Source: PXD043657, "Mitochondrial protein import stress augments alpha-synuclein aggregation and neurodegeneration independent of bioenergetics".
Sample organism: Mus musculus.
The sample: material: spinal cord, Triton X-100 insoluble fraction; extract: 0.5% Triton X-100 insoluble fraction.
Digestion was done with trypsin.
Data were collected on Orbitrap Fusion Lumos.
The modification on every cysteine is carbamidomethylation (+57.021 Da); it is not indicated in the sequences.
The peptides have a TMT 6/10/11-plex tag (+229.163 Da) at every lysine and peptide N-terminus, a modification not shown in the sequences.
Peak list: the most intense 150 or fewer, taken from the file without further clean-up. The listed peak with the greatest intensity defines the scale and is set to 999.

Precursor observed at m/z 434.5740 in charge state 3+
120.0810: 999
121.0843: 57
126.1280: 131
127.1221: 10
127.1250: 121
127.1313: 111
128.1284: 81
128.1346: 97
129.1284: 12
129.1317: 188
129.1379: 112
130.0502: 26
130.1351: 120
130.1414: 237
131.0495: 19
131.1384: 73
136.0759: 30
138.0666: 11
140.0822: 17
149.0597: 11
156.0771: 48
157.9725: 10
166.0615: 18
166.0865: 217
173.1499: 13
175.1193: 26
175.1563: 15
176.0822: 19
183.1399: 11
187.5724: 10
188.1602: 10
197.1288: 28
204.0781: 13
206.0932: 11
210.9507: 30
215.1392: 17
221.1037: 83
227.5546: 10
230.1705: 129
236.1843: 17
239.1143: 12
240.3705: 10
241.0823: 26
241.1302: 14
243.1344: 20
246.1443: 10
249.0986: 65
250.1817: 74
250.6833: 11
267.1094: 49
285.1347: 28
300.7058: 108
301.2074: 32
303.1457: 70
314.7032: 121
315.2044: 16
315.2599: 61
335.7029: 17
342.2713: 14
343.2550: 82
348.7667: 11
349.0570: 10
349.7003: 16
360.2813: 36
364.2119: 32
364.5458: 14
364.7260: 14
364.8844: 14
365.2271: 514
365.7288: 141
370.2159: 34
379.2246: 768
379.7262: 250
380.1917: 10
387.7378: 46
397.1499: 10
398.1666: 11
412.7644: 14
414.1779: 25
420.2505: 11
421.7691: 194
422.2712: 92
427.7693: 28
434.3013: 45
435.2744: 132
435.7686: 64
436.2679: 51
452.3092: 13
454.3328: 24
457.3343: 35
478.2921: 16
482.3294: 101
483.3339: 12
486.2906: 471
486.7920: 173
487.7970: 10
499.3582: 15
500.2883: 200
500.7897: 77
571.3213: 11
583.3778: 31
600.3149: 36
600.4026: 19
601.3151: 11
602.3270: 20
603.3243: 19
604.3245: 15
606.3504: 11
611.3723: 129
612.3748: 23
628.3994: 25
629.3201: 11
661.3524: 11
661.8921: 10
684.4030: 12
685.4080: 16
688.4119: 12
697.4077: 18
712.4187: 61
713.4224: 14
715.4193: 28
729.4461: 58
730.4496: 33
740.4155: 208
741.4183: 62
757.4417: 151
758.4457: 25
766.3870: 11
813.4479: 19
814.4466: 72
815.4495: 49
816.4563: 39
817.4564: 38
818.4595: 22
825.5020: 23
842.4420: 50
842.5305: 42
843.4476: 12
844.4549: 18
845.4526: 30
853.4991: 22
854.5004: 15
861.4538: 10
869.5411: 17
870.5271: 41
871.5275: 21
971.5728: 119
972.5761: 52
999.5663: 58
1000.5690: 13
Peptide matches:
- IREEIEHF - 0.99
Elemental formula: C56[13C]4H93N14[15N]O17 | Calculated monoisotopic mass: 1300.6978 Da | Cleavages seen: 7 of 7 | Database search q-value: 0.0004 | Species: Mus musculus | Neutral mass: 1300.700 Da
Annotation:
120.0810	immonium F
121.0843	immonium F isotope
126.1280	reporter ion
127.1221	reporter ion
127.1250	reporter ion
127.1313	reporter ion
128.1284	reporter ion
128.1346	reporter ion
129.1284	reporter ion
129.1317	reporter ion
129.1379	reporter ion
130.1351	reporter ion
130.1414	reporter ion
131.1384	reporter ion
166.0865	y1
215.1392	EI-CO internal
230.1705	whole tag
239.1143	EH-CO internal
243.1344	EI internal
249.0986	EH-H2O internal
250.1817	b2++
250.6833	b2++ isotope
267.1094	EH internal
285.1347	y2-H2O
303.1457	y2
314.7032	b3++
315.2044	b3++ isotope
315.2599	a1
343.2550	b1
370.2159	b4-H2O++
379.2246	b4++
379.7262	b4++ isotope
380.1917	IEH internal
414.1779	y3-H2O
482.3294	b2-NH3
483.3339	b2-NH3 isotope
499.3582	b2
500.2883	b6++
500.7897	b6++ isotope
600.4026	a3
611.3723	b3-NH3
612.3748	b3-NH3 isotope
628.3994	b3
729.4461	a4
730.4496	a4 isotope
740.4155	b4-NH3
741.4183	b4-NH3 isotope
757.4417	b4
758.4457	b4 isotope
842.5305	a5
853.4991	b5-NH3
854.5004	b5-NH3 isotope
870.5271	b5
871.5275	b5 isotope
971.5728	a6
972.5761	a6 isotope
999.5663	b6
1000.5690	b6 isotope